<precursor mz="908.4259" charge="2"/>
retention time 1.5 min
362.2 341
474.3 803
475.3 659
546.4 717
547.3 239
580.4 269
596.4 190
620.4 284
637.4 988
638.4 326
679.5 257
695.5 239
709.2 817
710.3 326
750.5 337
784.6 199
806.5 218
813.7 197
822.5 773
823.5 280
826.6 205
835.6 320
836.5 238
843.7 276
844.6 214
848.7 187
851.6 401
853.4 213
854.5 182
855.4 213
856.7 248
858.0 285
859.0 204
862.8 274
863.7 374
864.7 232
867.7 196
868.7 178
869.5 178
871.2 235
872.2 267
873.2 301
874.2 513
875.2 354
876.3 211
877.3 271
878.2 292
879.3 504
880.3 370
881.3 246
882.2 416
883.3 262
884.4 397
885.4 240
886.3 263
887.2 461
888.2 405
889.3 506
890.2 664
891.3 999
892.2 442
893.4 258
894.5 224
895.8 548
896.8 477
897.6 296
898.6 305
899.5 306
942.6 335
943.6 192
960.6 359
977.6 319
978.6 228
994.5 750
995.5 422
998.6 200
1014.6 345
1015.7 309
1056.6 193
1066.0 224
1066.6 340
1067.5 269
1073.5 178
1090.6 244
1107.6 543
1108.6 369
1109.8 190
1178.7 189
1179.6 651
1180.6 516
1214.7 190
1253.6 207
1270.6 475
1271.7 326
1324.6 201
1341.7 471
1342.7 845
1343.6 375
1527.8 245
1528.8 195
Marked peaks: y4 474.3 | y5 +Y 637.4 | y6 +L 750.5 | y8 +DE 994.5 | y9 +I 1107.6 | y10 +Y 1270.6 | y11 +A 1341.7 | b3 +[Delta:H(2)C(2)]-DGY 362.2 | b5 +IA 546.4 | b7 +YI 822.5 | b9 +DE 1066.6 | b10 +L 1179.6 | b11 +Y 1342.7 | b13 +NA 1527.8 | y5-NH3 620.4 | y9-NH3 1090.6 | y10-NH3 1253.6 | b11-H2O or y11-NH3 1324.6 | precursor-H2O++ 899.5 | b5 13C 547.3 | y5 13C 638.4 | b7 13C 823.5 | y8 13C 995.5 | b9 13C 1067.5 | y9 13C 1108.6 | b10 13C 1180.6 | y10 13C 1271.7 | b11 13C 1343.6 | b13 13C 1528.8
Interpretation: [Delta:H(2)C(2)]-DGYIAYIDELYNANR - 0.90
Modified residues: an acetaldehyde adduct on the N-terminus | Error: -5.7 ppm | Explained intensity: 37% | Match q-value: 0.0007 | Precursor neutral mass: 1814.837 Da

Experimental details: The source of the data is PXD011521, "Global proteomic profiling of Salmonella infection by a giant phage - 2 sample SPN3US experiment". Cells pelleted and boiled in SDS buffer; SDS-PAGE with six gel slices per lane; TCEP reduction, iodoacetamide alkylation, trypsin digestion; label-free HPLC-ESI-MS/MS on an LTQ Orbitrap Velos Pro. Enzyme used for proteolysis: trypsin. Acquisition instrument: LTQ Orbitrap Velos. Fragment tolerance: 0.5 m/z.